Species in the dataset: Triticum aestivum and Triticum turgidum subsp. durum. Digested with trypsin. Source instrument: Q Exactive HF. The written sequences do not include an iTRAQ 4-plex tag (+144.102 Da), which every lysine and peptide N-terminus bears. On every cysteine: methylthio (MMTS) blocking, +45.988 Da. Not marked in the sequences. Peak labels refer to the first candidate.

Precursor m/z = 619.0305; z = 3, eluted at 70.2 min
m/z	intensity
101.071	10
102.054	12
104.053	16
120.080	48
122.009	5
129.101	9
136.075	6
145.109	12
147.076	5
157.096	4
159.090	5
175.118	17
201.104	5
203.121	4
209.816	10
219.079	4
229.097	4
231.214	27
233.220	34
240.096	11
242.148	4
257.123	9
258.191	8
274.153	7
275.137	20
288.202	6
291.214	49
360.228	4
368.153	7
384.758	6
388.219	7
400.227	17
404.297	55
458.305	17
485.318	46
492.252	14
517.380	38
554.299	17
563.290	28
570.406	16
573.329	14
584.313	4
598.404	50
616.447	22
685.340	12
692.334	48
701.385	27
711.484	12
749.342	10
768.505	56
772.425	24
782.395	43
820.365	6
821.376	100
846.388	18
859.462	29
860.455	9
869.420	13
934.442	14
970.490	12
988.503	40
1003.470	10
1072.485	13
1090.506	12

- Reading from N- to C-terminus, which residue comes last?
  Residue: arginine (R).

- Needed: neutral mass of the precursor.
  1854.070 Da, from (m/z − 1.00728) × 3.

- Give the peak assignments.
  [(175.118, "y(1) +R"), (288.202, "y(2) +I"), (458.305, "y(4) +AV"), (573.329, "y(5) +D"), (701.385, "y(6) +Q"), (772.425, "y(7) +A"), (859.462, "y(8) +S"), (988.503, "y(9) +E"), (258.191, "b(1) +L"), (485.318, "b(4) +VAG"), (598.404, "b(5) +L"), (711.484, "b(6) +L"), (768.505, "b(7) +G"), (970.490, "y(9)-H2O"), (570.406, "a(5)"), (242.148, "internal AGL"), (101.071, "imm Q"), (102.054, "imm E"), (145.109, "cleaved tag")]

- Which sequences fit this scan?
  LVAGLLGVESAQDAVIR
Match probability: 99%